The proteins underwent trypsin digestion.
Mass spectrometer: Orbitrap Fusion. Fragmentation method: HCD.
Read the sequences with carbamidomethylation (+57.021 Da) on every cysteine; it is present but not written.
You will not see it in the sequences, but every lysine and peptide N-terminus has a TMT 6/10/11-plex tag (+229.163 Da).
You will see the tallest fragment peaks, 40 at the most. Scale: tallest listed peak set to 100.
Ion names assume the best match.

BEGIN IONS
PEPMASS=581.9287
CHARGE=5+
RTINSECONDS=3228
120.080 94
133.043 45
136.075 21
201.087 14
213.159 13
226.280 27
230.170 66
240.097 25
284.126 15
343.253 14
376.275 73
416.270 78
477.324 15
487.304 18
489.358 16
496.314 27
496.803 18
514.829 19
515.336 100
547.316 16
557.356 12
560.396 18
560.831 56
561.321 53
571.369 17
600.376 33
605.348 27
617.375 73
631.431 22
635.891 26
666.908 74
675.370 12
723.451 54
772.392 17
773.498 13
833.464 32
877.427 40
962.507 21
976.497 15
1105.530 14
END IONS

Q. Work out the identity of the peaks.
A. 376.275: y1 +K, 496.314: y4++ +EEK, 560.831: y5++ +E, 617.375: y6++ +I, 666.908: y7++ +V, 723.451: y8++ +I, 416.270: b2 +SV, 515.336: b3 +V, 675.370: b4 +C, 877.427: b6 +SD, 976.497: b7 +V, 1105.530: b8 +E, 487.304: y4-H2O++, 213.159: int. VI, 133.043: imm(C(cam)), 230.170: tag ion

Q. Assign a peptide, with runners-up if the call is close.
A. SVVCSDVEQQVIVIEEEKK
How sure: 0.99

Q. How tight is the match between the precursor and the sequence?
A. The computed m/z is 581.9290; the error is therefore -0.5 ppm.

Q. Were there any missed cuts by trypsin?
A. The chain stayed uncut after K18, which makes 1.

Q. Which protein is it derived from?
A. Probable ATP-dependent RNA helicase DDX46 (DDX46, Q7L014), residues 587 to 605.

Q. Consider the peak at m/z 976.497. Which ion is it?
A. Ion b7 is the peak at m/z 976.497: the first 7 residues (SVVCSDV), charge 1+.